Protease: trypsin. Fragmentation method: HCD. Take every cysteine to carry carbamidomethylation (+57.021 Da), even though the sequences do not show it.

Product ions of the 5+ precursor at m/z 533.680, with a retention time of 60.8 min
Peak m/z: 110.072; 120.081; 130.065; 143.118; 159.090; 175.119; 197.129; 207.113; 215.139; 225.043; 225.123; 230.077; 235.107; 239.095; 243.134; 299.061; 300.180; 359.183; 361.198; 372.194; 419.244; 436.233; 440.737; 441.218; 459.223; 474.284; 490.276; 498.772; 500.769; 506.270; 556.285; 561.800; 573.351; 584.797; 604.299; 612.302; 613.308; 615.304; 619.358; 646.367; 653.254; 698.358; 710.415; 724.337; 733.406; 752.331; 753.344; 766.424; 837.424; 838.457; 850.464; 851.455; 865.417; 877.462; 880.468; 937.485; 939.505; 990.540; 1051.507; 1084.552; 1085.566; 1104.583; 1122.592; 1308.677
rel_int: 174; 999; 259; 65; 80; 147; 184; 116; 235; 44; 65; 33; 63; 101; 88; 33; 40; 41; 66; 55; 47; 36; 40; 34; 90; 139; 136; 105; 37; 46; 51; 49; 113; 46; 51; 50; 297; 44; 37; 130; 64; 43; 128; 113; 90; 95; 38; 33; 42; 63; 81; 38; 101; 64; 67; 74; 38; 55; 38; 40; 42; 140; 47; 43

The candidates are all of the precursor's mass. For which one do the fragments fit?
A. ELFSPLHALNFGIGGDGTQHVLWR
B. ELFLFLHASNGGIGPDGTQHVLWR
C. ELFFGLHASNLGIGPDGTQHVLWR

A fits best.

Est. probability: 99%
Peak annotations: y_1 at 175.119; y_2 at 361.198; y_3 at 474.284; y_4 at 573.351; y_5 at 710.415; y_7 at 939.505; y_8^2 at 498.772; y_9^2 at 556.285; y_10^2 at 584.797; y_11^2 at 613.308; y_13^2 at 698.358; b_2 at 243.134; b_10 at 1122.592; b_10^2 at 561.800; y_11-H2O^2 at 604.299; y_20-H2O^2 at 1085.566; b_2-H2O at 225.123; b_3-H2O at 372.194; b_4-H2O at 459.223; b_8-H2O at 877.462; b_9-H2O at 990.540; b_10-H2O at 1104.583; b_12-H2O at 1308.677; a_2 at 215.139; internal FS-CO at 207.113; internal GGD at 230.077; internal FS at 235.107; internal HALN at 436.233; internal PLHALN at 646.367; immonium H at 110.072; immonium F at 120.081; immonium W at 159.090